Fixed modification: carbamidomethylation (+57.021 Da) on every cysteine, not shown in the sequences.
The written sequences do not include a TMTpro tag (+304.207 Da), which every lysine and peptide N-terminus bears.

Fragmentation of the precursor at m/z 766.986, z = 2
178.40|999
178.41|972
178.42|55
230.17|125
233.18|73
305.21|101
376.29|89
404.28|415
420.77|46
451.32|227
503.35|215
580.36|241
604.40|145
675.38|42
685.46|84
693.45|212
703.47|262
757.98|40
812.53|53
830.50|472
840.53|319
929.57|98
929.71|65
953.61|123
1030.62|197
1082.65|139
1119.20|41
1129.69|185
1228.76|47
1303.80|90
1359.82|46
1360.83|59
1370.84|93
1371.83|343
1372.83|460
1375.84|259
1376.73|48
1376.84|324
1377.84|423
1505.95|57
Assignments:
451.32  y1 +K
580.36  y2 +E
693.45  y3 +L
830.50  y4 +H
929.57  y5 +V
1030.62  y6 +T
1129.69  y7 +V
404.28  b1 +V
503.35  b2 +V
604.40  b3 +T
703.47  b4 +V
840.53  b5 +H
420.77  b5++
953.61  b6 +L
1082.65  b7 +E
685.46  b4-H2O
376.29  a1
812.53  a5
757.98  parent-H2O++
305.21  whole tag
Matches:
1. VVTVHLEK [very strong, 99%]
Modified residues: only the fixed ones
Molecular formula: C58[13C]14H123N13[15N]4O18
Calculated mass: 1531.9583 Da
Intensity explained: 44%
Backbone bonds with an ion: 7 of 7
From protein: Nuclear migration protein nudC (NUDC, Q9Y266)
Residues: 240-247
Taxon: Homo sapiens

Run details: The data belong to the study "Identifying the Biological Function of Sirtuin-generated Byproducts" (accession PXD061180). Derived from Homo sapiens. Recorded for this sample: strain: HCT116; material: cell lysate; extract: soluble fraction after 48-58 °C heat gradient; multiplexed treatments: water control, O-acetyl-ADP-ribose, ADP-ribose, nicotinamide, NAD, AMP (1 mM each). Proteolysis: trypsin. MS2 spectra: HCD, acquired on Orbitrap Fusion Lumos.